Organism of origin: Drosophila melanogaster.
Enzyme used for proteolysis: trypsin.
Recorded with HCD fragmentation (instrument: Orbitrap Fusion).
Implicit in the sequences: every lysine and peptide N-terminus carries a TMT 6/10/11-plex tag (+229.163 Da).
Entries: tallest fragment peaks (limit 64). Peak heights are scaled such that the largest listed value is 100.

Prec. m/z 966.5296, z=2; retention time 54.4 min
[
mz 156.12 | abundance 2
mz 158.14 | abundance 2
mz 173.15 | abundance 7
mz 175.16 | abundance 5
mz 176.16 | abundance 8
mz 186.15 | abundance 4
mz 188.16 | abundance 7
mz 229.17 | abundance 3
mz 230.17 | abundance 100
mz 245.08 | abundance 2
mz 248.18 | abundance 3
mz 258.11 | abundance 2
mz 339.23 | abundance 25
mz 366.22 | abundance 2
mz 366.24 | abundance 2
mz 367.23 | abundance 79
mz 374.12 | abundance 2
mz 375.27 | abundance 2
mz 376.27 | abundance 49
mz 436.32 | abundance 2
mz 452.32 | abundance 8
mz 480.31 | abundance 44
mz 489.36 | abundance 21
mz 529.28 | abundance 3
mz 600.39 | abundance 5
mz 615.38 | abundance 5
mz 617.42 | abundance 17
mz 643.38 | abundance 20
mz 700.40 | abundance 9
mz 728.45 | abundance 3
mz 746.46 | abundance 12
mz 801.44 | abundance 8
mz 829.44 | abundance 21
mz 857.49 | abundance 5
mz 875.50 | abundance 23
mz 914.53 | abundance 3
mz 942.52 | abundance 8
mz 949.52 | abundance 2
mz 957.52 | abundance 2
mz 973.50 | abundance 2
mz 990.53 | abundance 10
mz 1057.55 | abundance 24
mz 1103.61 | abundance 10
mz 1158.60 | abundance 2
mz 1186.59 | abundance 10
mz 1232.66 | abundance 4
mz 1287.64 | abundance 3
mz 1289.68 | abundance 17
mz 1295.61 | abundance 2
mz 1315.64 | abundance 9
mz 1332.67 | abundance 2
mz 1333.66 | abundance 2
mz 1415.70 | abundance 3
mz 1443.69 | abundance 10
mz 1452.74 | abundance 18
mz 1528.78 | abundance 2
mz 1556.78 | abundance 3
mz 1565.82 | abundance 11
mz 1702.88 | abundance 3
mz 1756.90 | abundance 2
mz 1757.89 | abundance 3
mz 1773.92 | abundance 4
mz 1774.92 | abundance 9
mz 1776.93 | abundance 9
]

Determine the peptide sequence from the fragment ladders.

A precursor at m/z 966.5296 with charge 2+ means a neutral mass of 1931.045 Da.

y fragments, read from the C-terminus, starting with one water and one proton (19.018):
y1 376.27: +357.25 = K(+229.16)
y2 489.36: +113.09 = L/I
y3 617.42: +128.06 = Q
y4 746.46: +129.04 = E
y5 875.50: +129.04 = E
y6 990.53: +115.03 = D
y7 1103.61: +113.08 = L/I
y8 1232.66: +129.05 = E
y9 1289.68: +57.02 = G
y10 1452.74: +163.06 = Y
y11 1565.82: +113.08 = L/I
Gap from the last y ion to MH+: 366.23 = H with the terminal +229.16

Reading from the N-terminal end, the b series starts at a proton (1.007):
b1 367.23: +366.22 = H with the terminal +229.16
b2 480.31: +113.08 = L/I
b3 643.38: +163.07 = Y
b4 700.40: +57.02 = G
b5 829.44: +129.04 = E
b6 942.52: +113.08 = L/I
b7 1057.55: +115.03 = D
b8 1186.59: +129.04 = E
b9 1315.64: +129.05 = E
b10 1443.69: +128.05 = Q
b11 1556.78: +113.09 = L/I
From the final b ion to the whole peptide (MH+ minus water): 357.26 = K(+229.16)

Peptide matched to the spectrum: HLYGELDEEQIK, computed mass 1931.041 Da. The masses do not tell L from I, so that choice is not read from the ladders.

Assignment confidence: 0.99
Peaks accounted for: {"cleaved tag": 230.17, "b1": 367.23, "y1": 376.27, "b2": 480.31, "a1": 339.23, "b7": 1057.55, "y5": 875.50, "b5": 829.44, "y2": 489.36, "b3": 643.38, "y10": 1452.74, "y3": 617.42, "y9": 1289.68, "y4": 746.46, "y11": 1565.82, "y6": 990.53, "b8": 1186.59, "y7": 1103.61, "b10": 1443.69, "b9": 1315.64, "b4": 700.40, "a5": 801.44, "a2": 452.32, "b6": 942.52, "a3": 615.38, "y5-H2O": 857.49, "y3-NH3": 600.39, "y8": 1232.66, "a9": 1287.64, "b11": 1556.78, "y4-H2O": 728.45, "b7++": 529.28, "a10": 1415.70, "a6": 914.53, "int. DEE": 374.12, "parent-H2O++": 957.52, "a8": 1158.60, "int. DE": 245.08, "int. EQ": 258.11, "y6-NH3": 973.50, "a11": 1528.78}